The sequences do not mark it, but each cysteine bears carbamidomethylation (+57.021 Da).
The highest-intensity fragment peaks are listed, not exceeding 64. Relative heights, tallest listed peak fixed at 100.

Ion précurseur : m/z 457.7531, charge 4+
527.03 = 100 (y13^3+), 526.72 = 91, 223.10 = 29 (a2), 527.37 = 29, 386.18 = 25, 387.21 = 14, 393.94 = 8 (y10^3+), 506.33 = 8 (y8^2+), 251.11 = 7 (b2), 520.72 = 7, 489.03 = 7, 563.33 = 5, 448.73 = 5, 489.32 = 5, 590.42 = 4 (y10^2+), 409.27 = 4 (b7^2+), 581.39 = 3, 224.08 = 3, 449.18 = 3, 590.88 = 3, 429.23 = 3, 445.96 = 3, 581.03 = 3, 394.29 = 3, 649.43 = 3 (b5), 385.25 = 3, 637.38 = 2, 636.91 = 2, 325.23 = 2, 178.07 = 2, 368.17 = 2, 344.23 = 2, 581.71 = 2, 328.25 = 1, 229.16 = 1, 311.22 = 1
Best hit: SYLREPAELPMRLPR
Match confidence: near certain, 99%
Modifications: none
Precursor error: +0.4 ppm
Explained intensity: 41%
Cleavages seen: 3 of 14
Protein: Probable inorganic carbon transporter subunit DabA (dabA, A0A1E7YT73)
Taxon: Acidithiobacillus caldus

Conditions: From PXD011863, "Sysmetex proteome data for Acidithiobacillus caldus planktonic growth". In terms of species, the sample is from Acidithiobacillus caldus. Part of a biomining project studying planktonic and mineral-attached (biofilm) cells of acidophilic bacteria during chalcopyrite bioleaching, alone or in combinations and inoculation orders. This dataset holds proteomes of planktonic Acidithiobacillus caldus cells. Cells pelleted, proteins acetone-precipitated, urea/thiourea dissolved, reduced, alkylated, digested with LysC and trypsin, STAGE-tip cleanup; nanoUPLC HSS T3 C18, 180 min gradient, LTQ Orbitrap Elite positive mode, CID ion-trap MS/MS. The peptides result from digestion with trypsin. MS used: LTQ Orbitrap Elite. MS2 resolution: low (0.5 m/z tolerance).